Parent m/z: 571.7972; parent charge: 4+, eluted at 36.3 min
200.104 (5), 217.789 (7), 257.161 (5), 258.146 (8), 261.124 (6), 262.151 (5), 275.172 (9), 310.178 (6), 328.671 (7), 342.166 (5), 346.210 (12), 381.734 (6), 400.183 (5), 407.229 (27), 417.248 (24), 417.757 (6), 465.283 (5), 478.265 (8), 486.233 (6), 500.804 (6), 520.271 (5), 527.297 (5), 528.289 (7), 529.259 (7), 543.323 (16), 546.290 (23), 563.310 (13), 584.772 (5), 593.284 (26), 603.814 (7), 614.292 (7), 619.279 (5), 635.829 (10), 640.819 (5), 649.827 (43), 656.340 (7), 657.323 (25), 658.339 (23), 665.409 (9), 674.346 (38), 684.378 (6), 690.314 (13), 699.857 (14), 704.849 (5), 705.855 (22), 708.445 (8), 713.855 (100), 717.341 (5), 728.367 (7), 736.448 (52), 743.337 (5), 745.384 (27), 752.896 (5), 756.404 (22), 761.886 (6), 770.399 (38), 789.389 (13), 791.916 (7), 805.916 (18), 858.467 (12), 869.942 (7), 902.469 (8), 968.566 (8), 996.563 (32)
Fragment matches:
713.855,b(12)(2+)
649.827,b(11)(2+)
674.346,y(6)
770.399,b(13)(2+)
745.384,y(7)
593.284,b(10)(2+)
657.323,y(6)-NH3
417.248,y(4)
546.290,y(5)
805.916,b(14)(2+)
346.210,y(3)
858.467,y(8)
275.172,y(2)
258.146,y(2)-NH3
728.367,y(7)-NH3
656.340,y(6)-H2O
614.292,b(5)
529.259,b(9)(2+)
328.671,y(6)-H2O(2+)
869.942,b(15)(2+)
761.886,b(13)-NH3(2+)
486.233,b(4)
400.183,AQEA internal
257.161,y(2)-H2O
743.337,b(6)
640.819,b(11)-H2O(2+)
200.104,AQ internal
704.849,b(12)-H2O(2+)
584.772,b(10)-NH3(2+)
Peptide call: ERAEQESARQLQLAQEAAQK
Confidence: 0.99
Molecular formula: C93H158N32O35 | Monoisotopic mass: 2283.1567 Da | Explained intensity: 55% | Source protein: Plectin (Plec, Q9QXS1) | Protein's organism: Mus musculus | Measured neutral mass: 2283.160 Da | Stretches of unproven order: E1-E4, S7-R9, Q19-K20

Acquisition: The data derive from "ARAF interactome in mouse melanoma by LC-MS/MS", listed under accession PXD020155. Source species: Mus musculus. Sample conditions: strain: NRAS-mutated mouse melanoma cells; material: cultured melanoma cells; medium: HAM F-12 with 10% fetal bovine serum; extract: anti-ARAF immunoprecipitation, on-bead tryptic digest. Cleaved with trypsin. The instrument in this experiment was Q Exactive HF-X; ions were fragmented by HCD.